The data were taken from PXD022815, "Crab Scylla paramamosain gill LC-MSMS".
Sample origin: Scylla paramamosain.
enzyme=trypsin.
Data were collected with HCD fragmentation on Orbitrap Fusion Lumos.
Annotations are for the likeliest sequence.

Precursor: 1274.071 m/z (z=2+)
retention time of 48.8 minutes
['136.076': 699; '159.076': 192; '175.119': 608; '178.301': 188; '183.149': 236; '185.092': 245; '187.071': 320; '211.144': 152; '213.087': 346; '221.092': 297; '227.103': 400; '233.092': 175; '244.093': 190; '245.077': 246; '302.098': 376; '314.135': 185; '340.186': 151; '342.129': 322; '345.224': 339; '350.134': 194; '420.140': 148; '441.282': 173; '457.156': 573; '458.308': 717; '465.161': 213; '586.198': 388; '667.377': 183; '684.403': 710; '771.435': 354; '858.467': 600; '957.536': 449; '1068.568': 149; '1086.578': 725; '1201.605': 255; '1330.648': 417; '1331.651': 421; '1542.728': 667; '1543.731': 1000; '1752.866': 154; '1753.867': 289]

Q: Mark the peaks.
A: 136.076 = imm. Y, 159.076 = internal GE-CO, 175.119 = y1, 183.149 = internal PL-CO, 185.092 = internal SP, 187.071 = internal GE, 211.144 = internal PL, 213.087 = internal PD, 221.092 = b2, 227.103 = internal PE, 244.093 = internal DAG, 245.077 = internal ED, 302.098 = internal GED, 314.135 = internal SPE, 340.186 = internal PEI, 342.129 = internal PDE, 345.224 = y3, 350.134 = b3, 441.282 = y4-NH3, 457.156 = internal PDED, 458.308 = y4, 465.161 = b4, 586.198 = internal PDEDE, 667.377 = y6-NH3, 684.403 = y6, 771.435 = y7, 858.467 = y8, 957.536 = y9, 1068.568 = y10-H2O, 1086.578 = y10, 1201.605 = y11, 1330.648 = y12, 1331.651 = y12 iso1, 1542.728 = y14, 1543.731 = y14 iso1, 1752.866 = y16, 1753.867 = y16 iso1

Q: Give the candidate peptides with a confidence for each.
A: YGEDAGDSPLPDEDEVSSPEIGLR
Confidence: high

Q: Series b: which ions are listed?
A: b2, b3 and b4.

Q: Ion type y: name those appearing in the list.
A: y1, y3, y4, y6, y7, y8, y9, y10, y11, y12, y14 and y16.

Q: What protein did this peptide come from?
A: Nidogen (O3P69_001683, A0AAW0V3S5), residues 32 to 55.

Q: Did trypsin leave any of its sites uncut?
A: No.